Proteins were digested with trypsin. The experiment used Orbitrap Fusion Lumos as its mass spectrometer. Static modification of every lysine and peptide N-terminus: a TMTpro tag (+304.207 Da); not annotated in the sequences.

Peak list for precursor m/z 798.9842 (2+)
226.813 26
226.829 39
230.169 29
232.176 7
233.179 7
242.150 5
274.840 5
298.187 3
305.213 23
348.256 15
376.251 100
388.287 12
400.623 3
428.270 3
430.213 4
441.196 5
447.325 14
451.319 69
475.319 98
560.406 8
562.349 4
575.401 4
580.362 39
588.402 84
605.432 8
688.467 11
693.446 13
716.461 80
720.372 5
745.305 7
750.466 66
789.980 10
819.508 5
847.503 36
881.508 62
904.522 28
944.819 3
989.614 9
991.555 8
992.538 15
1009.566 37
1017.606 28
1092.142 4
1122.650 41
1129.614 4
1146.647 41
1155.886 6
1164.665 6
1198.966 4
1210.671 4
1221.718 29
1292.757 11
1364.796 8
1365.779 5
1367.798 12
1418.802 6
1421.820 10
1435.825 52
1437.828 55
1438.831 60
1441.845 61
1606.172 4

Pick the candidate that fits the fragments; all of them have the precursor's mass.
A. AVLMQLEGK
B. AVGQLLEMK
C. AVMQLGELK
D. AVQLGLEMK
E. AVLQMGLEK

E, sequence AVLQMGLEK.

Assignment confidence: 0.99
Peak identities: [(376.251, "b(1)"), (475.319, "b(2)"), (588.402, "b(3)"), (716.461, "b(4)"), (451.319, "y(1)"), (750.466, "y(4)"), (881.508, "y(5)"), (1146.647, "b(8)"), (1122.650, "y(7)"), (580.362, "y(2)"), (1009.566, "y(6)"), (847.503, "b(5)"), (1221.718, "y(8)"), (904.522, "b(6)"), (1017.606, "b(7)"), (305.213, "tag ion"), (992.538, "y(6)-NH3"), (348.256, "a(1)"), (447.325, "a(2)"), (693.446, "y(3)"), (688.467, "a(4)"), (789.980, "p-H2O^2"), (989.614, "a(7)"), (991.555, "y(6)-H2O"), (560.406, "a(3)"), (819.508, "a(5)"), (242.150, "int(LQ)"), (562.349, "y(2)-H2O"), (430.213, "int(LQMG)"), (1129.614, "b(8)-NH3")]